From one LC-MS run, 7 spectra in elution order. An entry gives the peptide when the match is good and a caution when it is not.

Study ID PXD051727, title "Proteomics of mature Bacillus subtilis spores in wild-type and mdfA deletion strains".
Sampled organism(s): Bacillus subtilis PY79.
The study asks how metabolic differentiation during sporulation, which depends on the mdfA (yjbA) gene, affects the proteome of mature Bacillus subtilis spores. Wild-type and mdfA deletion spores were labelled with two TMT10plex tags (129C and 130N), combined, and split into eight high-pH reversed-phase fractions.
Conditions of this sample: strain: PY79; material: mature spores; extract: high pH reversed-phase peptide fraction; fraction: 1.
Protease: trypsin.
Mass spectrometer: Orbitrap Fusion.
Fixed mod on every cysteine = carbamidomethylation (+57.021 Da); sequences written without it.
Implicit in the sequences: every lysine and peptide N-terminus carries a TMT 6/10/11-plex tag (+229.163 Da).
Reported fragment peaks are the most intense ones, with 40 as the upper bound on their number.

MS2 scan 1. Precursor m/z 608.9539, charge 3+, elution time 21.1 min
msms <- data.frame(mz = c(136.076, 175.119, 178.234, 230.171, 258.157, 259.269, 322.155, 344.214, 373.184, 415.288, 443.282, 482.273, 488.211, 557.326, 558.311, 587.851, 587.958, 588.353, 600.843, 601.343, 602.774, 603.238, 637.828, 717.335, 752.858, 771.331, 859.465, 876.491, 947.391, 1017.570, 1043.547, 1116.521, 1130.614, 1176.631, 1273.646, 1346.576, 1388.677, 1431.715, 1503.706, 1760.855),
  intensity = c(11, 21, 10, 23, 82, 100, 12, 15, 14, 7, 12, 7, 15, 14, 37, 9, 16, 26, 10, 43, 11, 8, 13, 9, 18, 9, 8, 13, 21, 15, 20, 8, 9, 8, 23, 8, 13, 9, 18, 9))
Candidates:
1. NVNYRNPAN(+0.98)DDM(+15.99)R | 80%
2. NVNYRN(+0.98)PANDDM(+15.99)R | 10%
Positional isomers that this scan does not fully resolve.
Peak labels (top candidate): y2-CH4SO 258.16, cleaved tag 230.17, b9 1273.65, y1 175.12, b11 1503.71, y4-CH4SO 488.21, b1 344.21, y3-CH4SO 373.18, b3 557.33, b10 1388.68, b5 876.49, y2 322.16, b2 443.28, immonium Y 136.08, y7-CH4SO 771.33, y5-CH4SO 603.24, b5-NH3 859.47, a2 415.29

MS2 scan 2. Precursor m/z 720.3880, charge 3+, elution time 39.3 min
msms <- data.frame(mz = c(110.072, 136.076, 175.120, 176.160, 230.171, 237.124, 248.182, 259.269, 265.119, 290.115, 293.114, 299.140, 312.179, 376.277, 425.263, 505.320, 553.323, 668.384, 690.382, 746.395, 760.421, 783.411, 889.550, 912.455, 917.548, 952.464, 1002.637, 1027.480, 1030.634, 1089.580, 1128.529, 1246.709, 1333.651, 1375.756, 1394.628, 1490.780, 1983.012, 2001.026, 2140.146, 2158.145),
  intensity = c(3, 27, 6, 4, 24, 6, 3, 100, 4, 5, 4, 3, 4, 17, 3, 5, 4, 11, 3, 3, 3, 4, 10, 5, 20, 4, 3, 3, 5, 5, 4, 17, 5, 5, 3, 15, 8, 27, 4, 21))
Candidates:
1. NKSELTDEDYEK with an M+1 precursor | 99%
Peak labels: immonium Y 136.08, cleaved tag 230.17, parent 2158.15, b4 917.55, y1 376.28, b7 1246.71, b9 1490.78, y3 668.38, a4 889.55, b5 1030.63, y5 912.46, y2 505.32, b8 1375.76, y4 783.41, y7 1128.53, y6 1027.48, a5 1002.64

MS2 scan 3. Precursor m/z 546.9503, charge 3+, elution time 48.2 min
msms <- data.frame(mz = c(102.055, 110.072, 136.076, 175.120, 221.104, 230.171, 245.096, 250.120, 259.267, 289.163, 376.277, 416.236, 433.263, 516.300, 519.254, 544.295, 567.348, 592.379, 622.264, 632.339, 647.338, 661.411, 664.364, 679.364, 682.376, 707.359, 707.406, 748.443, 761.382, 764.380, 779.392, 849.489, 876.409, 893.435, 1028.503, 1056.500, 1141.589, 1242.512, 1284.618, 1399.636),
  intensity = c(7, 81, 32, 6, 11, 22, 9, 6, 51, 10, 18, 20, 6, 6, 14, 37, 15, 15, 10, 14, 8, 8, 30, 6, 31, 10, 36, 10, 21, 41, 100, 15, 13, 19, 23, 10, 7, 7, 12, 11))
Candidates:
1. ADQYGIELTENR with an M+1 precursor | 99%
Peak labels: b5 764.38, b3 544.30, immonium Y 136.08, cleaved tag 230.17, y6 761.38, b2 416.24, y5 632.34, y4 519.25, b4 707.36, y2 289.16, immonium E 102.06, y1 175.12, a4 679.36, a3 516.30

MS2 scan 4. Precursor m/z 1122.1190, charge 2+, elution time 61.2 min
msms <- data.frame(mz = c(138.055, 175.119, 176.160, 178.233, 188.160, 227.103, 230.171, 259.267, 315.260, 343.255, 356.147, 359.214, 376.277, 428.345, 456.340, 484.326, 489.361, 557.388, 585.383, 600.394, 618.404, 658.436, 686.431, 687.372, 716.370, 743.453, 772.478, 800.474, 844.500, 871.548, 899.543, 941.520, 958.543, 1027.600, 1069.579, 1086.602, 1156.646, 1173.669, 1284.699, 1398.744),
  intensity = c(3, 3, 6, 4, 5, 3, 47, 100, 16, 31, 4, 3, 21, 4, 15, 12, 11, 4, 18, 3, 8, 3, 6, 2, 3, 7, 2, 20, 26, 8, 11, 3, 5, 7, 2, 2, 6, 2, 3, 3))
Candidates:
1. LIETGGVQEQNPEELK with an M+1 precursor | 99%
Peak labels: cleaved tag 230.17, b1 343.26, y5 844.50, y1 376.28, b6 800.47, b3 585.38, a1 315.26, b2 456.34, y2 489.36, b7 899.54, a7 871.55, y3 618.40, b8 1027.60, b5 743.45, b4 686.43, b9 1156.65, y6 958.54, PEE internal 356.15, a2 428.35, a3 557.39, a4 658.44, b11 1398.74, b10 1284.70, y6-NH3 941.52, y3-H2O 600.39, PE internal 227.10, y7-NH3 1069.58, a6 772.48, y7 1086.60

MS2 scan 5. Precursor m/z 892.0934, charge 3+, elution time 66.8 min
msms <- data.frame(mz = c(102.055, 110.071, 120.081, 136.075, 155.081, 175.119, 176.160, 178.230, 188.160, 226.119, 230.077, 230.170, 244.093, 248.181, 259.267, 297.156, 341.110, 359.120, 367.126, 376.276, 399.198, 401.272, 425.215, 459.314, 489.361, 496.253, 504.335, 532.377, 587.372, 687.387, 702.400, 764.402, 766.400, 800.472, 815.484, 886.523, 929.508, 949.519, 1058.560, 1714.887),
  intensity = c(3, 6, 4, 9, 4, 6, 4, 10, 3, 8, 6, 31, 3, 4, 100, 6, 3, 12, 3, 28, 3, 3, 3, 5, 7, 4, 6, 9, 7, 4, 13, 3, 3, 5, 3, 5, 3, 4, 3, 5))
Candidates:
1. TIENIEEAEASM(+15.99)EFASGEDK | 85%
Peak labels: cleaved tag 230.17, y1 376.28, b5 800.47, immonium F 120.08, b4 687.39, y5 764.40, immonium E 102.06, b6 929.51, b7 1058.56

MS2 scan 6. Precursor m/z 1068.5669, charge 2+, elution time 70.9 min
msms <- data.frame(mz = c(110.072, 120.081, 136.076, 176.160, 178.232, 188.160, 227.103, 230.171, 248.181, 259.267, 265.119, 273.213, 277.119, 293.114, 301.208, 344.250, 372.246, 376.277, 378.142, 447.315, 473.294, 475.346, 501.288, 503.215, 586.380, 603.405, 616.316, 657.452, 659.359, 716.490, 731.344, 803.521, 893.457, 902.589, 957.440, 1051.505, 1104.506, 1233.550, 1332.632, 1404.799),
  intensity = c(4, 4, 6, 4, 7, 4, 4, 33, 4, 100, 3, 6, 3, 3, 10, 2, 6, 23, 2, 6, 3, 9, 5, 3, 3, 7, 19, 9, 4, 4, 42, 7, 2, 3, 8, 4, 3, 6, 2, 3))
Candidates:
1. AAEDDPEFEVSLQVK with an M+1 precursor | 99%
Peak labels: b5 731.34, cleaved tag 230.17, y1 376.28, b4 616.32, b1 301.21, y2 475.35, b7 957.44, y5 803.52, y3 603.41, b9 1233.55, b2 372.25, a1 273.21, b3 501.29, y4 716.49, immonium F 120.08, PE internal 227.10, b8 1104.51, y10 1404.80, PEFE internal 503.22, a3 473.29, y3-NH3 586.38, EF internal 277.12, y6 902.59, a2 344.25, b10 1332.63

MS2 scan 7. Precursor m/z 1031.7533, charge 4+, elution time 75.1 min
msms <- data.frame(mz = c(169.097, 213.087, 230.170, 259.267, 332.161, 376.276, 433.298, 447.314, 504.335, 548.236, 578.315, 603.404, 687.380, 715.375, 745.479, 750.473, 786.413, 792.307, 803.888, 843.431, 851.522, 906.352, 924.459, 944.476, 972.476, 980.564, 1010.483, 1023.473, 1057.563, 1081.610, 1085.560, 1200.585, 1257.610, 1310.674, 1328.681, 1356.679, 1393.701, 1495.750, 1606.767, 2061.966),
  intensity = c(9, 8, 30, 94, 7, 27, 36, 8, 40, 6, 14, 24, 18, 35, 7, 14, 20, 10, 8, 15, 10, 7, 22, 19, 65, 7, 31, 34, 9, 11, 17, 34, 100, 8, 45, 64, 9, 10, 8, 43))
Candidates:
1. GQYHAGEIDGVPVPAYTDEDNVAPDSN(+0.98)TETFVAGK with an M+1 precursor | 80%
2. GQYHAGEIDGVPVPAYTDEDN(+0.98)VAPDSNTETFVAGK with an M+1 precursor | 5%
Peak labels (top candidate): b10 1257.61, b7 972.48, b11 1356.68, a11 1328.68, y3 504.34, y2 433.30, b4 715.38, b9 1200.59, cleaved tag 230.17, y1 376.28, y4 603.40, b5 786.41, a7 944.48, a4 687.38, b8 1085.56, b6 843.43, b3 578.32, y5 750.47, y8 1081.61, y12 1495.75, y6 851.52, PA internal 169.10, a8 1057.56, PD internal 213.09, y7 980.56, PAY internal 332.16, PAYTD internal 548.24